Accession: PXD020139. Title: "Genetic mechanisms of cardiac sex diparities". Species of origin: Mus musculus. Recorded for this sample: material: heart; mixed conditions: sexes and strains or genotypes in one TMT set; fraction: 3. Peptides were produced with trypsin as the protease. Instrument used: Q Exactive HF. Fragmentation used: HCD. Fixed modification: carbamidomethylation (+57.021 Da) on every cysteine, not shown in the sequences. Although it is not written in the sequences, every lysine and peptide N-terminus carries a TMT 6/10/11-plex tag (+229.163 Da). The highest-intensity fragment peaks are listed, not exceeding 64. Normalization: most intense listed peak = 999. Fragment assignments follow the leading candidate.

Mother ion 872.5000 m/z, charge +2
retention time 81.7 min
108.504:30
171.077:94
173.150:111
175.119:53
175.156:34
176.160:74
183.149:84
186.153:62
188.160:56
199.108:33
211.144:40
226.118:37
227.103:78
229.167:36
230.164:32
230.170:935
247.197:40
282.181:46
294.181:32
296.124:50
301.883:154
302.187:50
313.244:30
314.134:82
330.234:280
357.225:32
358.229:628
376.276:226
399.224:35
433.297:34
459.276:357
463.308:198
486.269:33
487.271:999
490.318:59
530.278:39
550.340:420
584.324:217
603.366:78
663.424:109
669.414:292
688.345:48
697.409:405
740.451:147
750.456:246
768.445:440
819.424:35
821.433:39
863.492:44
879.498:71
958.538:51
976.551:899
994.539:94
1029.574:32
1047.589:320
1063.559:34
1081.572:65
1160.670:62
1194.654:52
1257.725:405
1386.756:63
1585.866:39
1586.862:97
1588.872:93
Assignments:
376.276 y1
463.308 y2
550.340 y3
663.424 y4
750.456 y5
879.498 y6
976.551 y7
1047.589 y8
1160.670 y9
1257.725 y10
1386.756 y11
358.229 b1
487.271 b2
584.324 b3
697.409 b4
768.445 b5
994.539 b7
1081.572 b8
1194.654 b9
958.538 y7-18
1029.574 y8-18
1063.559 b8-18
330.234 a1
459.276 a2
669.414 a4
740.451 a5
863.492 precursor-18^2+
183.149 internal PI-28
199.108 internal EP-28
211.144 internal PI
227.103 internal EP
282.181 internal PIA
296.124 internal PES-18
314.134 internal PES
230.170 tag ion
Candidate peptides:
1. QEPIAPESISSK [confident]
Formula: C71[13C]8H132N16[15N]2O25; Monoisotopic mass: 1742.9820 Da; Mass error: +2.0 ppm; Protein: Titin (Ttn, A2ASS6); Protein positions: 34629-34640; Protein's organism: Mus musculus; Order not fixed by the main ion series: none